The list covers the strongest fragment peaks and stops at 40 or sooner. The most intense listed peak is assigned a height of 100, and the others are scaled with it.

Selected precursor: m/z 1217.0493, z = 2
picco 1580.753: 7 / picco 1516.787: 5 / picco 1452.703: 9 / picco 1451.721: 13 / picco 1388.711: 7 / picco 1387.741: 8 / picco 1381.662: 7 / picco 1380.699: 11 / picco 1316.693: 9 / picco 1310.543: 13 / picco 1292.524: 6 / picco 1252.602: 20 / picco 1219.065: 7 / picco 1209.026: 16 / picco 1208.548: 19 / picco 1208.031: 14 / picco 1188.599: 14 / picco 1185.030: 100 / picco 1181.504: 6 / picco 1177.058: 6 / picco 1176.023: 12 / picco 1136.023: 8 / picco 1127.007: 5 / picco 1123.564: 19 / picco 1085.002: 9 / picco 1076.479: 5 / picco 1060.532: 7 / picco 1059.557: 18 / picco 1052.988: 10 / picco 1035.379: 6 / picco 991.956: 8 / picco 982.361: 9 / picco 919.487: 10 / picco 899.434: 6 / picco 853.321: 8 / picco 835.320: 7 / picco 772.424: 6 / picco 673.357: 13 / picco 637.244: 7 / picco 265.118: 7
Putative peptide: YTGEGESEEAKEGM(ox)FVK(me3)GYTY, more likely than not, 80%
Measured neutral mass: 2432.084 Da
Assignments:
ion	m/z
y10	1252.602
precursor-NH3²⁺	1208.548
y9	1123.564
y9-CH4SO	1059.557
y10-CH4SO	1188.599
precursor-H2O²⁺	1208.031
y12	1451.721
b12	1310.543
y5	673.357
y11	1380.699
y19-CH4SO²⁺	1052.988
y7	919.487
y19²⁺	1085.002
b9	982.361
y11-CH4SO	1316.693
b8	853.321
y17²⁺	991.956
b2	265.118
y13	1580.753
b8-H2O	835.320
b6	637.244
b10-H2O	1035.379
y6	772.424
b12-H2O	1292.524
b11	1181.504
y20-NH3²⁺	1127.007
y19-NH3²⁺	1076.479

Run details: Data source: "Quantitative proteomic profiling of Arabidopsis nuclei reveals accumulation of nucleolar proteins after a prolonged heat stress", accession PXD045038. Taxon: Arabidopsis thaliana. The study asks how heat stress changes the nuclear proteome of Arabidopsis seedlings. Nuclei were isolated from 15-day-old Col-0 seedlings at 22 °C, after 37 °C for 4 h or 24 h, and after 24 h recovery at 22 °C, with three biological replicates each, and analysed by label-free quantification. Sample conditions: strain: Col-0; material: seedling nuclei; time: 15-day-old seedlings; medium: MS medium with 1% sucrose; extract: nuclear protein extract. Digest: trypsin. Instrument for these spectra: Q Exactive Plus.